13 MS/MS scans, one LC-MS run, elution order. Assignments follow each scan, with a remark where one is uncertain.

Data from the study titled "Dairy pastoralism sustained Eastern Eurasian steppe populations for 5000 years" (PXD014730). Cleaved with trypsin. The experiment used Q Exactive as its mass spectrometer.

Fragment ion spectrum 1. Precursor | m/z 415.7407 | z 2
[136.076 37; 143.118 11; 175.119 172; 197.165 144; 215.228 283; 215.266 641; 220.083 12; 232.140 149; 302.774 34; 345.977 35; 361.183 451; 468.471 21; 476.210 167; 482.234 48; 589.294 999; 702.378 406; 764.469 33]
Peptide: KILDEGR
Probability: 0.98
Peak assignments:
ion	m/z
y5+	589.29
y3+	361.18
y6+	702.38
y1+	175.12
y4+	476.21
y2+	232.14

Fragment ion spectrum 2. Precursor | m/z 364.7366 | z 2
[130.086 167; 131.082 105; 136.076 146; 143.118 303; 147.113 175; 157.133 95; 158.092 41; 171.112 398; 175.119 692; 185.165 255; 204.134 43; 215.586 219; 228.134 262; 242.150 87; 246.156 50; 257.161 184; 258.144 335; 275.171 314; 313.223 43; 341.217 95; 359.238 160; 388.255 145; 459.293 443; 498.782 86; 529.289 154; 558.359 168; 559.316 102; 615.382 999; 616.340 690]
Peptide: LGVAIQK
Probability: 0.98
Peak assignments:
ion	m/z
y6+	615.38
y4+	459.29
b2+	171.11
y2-NH3+	258.14
y2+	275.17
a2+	143.12
int. GVA	228.13
y2-H2O+	257.16
y1+	147.11
y5+	558.36
y1-NH3+	130.09
y3+	388.26
b4+	341.22
int. IQ	242.15
a4+	313.22

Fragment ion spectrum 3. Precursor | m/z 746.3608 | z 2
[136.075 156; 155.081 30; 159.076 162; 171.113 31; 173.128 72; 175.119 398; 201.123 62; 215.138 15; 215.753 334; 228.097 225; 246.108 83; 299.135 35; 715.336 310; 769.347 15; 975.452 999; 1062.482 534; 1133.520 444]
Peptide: TGSIASPYPEEANR
Probability: 0.99
Peak assignments:
ion	m/z
y8+	975.45
y9+	1062.48
y10+	1133.52
y1+	175.12
y6+	715.34
b3-H2O+	228.10
b2+	159.08
imm(Y)	136.08
b3+	246.11
int. SI-CO	173.13
int. SI	201.12

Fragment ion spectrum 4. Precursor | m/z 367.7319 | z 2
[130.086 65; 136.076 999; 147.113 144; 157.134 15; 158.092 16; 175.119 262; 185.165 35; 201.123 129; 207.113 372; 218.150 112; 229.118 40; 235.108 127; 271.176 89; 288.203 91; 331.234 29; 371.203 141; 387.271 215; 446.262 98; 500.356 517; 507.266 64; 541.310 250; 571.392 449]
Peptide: none found

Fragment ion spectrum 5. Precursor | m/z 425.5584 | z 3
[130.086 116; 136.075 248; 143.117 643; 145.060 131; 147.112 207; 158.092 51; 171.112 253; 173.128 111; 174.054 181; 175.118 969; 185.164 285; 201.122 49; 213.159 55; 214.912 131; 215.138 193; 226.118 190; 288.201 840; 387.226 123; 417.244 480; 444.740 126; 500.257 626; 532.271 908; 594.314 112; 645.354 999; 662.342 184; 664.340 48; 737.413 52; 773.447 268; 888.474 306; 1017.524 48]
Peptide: GISEDTVREIR
Probability: 0.70
Peak assignments:
ion	m/z
y1+	175.12
y2+	288.20
a2+	143.12
y8-H2O++	500.26
y3+	417.24
y7+	888.47
b2+	171.11
y7++	444.74
int. IS-CO	173.13
y1-NH3+	158.09
int. IS	201.12
y8+	1017.52

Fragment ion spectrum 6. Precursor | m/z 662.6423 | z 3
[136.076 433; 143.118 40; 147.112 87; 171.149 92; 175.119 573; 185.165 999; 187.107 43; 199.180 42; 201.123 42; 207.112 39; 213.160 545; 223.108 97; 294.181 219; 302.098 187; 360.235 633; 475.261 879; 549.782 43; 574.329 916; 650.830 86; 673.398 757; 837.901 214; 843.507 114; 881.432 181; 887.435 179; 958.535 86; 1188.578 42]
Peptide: no reliable match

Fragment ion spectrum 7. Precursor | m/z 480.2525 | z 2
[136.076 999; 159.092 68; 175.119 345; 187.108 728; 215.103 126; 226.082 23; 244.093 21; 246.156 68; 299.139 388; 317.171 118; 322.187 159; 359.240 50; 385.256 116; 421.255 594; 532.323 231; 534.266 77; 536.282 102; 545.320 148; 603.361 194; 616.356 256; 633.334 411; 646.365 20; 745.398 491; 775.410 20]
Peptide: DVEAWLAR
Probability: 0.98
Peak assignments:
ion	m/z
a2+	187.11
y6+	745.40
y1+	175.12
y5+	616.36
y4+	545.32
b2+	215.10
y2+	246.16
imm(W)	159.09
y3+	359.24

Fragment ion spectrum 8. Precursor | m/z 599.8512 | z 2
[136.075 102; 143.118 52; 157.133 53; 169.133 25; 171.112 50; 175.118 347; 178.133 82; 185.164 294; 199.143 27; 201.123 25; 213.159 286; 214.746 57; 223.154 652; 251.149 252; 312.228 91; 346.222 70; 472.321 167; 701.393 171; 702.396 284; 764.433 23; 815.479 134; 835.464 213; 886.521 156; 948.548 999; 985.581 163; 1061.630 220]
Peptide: HILASILFER
Probability: 0.95
Peak assignments:
ion	m/z
y8+	948.55
a2+	223.15
y1+	175.12
b2+	251.15
y9+	1061.63
y7+	835.46
b3-H2O+	346.22
int. SI	201.12
y6+	764.43

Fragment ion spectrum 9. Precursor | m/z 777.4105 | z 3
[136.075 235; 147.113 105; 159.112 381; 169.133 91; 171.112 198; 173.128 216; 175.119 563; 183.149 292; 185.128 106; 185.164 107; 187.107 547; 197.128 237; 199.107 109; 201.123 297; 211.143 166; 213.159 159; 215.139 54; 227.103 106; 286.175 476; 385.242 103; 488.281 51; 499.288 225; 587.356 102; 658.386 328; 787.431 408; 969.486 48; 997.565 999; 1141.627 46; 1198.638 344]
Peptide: SVVVLEDTSTTGGSPLEAVEALR
Probability: 0.99
Peak assignments:
ion	m/z
y9+	997.57
y1+	175.12
b2+	187.11
b3+	286.18
y7+	787.43
a2+	159.11
y12+	1198.64
y6+	658.39
int. PL-CO	183.15
y9++	499.29
int. AV	171.11
int. PL	211.14
int. VL	213.16
int. VL-CO	185.16
int. AL	185.13
b4+	385.24
y4+	488.28
y11+	1141.63

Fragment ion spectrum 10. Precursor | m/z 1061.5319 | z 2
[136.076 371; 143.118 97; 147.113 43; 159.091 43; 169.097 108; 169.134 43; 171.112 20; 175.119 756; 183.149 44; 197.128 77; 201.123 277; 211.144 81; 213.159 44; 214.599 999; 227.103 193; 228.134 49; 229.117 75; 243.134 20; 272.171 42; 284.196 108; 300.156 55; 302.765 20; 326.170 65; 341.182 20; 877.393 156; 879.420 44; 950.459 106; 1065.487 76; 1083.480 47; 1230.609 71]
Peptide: no reliable match

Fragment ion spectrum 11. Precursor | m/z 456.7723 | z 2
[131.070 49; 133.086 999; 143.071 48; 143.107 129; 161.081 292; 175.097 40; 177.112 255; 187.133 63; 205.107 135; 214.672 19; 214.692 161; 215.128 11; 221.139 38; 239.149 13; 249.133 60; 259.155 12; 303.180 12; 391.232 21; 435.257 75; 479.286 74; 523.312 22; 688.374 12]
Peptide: unidentified

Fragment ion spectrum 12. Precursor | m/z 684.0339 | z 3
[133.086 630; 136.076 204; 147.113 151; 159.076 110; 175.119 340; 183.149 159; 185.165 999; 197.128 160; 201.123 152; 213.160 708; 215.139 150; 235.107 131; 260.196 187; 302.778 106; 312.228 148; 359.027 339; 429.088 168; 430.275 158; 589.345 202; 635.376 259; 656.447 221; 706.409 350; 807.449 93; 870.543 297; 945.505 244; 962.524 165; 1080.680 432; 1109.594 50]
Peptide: VIVAGGDLDTFQQAFDILK
Probability: 0.90
Peak assignments:
ion	m/z
a2+	185.17
b2+	213.16
y6+	706.41
y5+	635.38
y8-NH3+	945.51
y2+	260.20
y8+	962.52
y1+	147.11
b3+	312.23
y9+	1109.59

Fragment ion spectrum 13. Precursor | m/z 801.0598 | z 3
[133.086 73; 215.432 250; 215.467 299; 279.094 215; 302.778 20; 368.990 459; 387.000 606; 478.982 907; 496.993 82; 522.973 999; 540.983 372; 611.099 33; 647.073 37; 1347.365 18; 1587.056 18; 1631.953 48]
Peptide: no peptide assigned